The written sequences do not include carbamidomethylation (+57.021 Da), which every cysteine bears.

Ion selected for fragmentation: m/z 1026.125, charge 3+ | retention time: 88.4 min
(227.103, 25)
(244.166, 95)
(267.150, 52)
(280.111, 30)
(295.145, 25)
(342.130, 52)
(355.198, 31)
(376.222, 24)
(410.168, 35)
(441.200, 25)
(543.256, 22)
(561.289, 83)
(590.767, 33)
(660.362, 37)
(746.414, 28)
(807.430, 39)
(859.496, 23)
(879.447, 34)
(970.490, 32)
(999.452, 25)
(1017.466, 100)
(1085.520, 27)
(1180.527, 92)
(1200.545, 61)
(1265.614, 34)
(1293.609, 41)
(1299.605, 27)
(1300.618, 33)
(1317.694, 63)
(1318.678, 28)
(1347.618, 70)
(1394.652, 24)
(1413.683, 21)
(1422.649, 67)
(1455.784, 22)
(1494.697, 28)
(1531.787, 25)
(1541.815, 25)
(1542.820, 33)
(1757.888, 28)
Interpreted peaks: 227.103 = internal EP; 244.166 = y2; 355.198 = y3-H2O; 543.256 = b4; 561.289 = y5; 590.767 = b9++; 660.362 = y6; 807.430 = y7; 970.490 = y8; 999.452 = b8-H2O; 1017.466 = b8; 1085.520 = y9; 1180.527 = b9; 1200.545 = y10; 1265.614 = a10; 1293.609 = b10; 1347.618 = y11; 1422.649 = b11; 1494.697 = y12
Proposed peptide: EEQRPTFEYLECFFDDYFVSTEPK
P(correct): 0.99
Elemental formula: C141H194N30O46S | Calculated monoisotopic mass: 3075.3484 Da | Share of listed intensity explained: 59% | Bond coverage: 14 of 23 | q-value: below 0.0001 | Organism: Dreissena polymorpha | Precursor neutral mass: 3075.353 Da | Residues the ladder does not order: E1-R4, P5-E8, S20-E22, P23-K24
Likely interfering peptide: FFPEDVSEELIQEITQK/2 at m/z 1026.51, with 295.145 = b2; 376.222 = y3; 859.496 = y7; 1317.694 = y11; 1531.787 = y13; 1757.888 = y15

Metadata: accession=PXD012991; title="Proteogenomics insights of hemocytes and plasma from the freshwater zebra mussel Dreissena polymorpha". The analysed material came from Dreissena polymorpha. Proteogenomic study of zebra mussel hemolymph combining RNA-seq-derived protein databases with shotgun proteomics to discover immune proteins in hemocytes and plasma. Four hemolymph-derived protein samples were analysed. Proteolysis was carried out with trypsin. Tandem mass spectra were obtained on Q Exactive.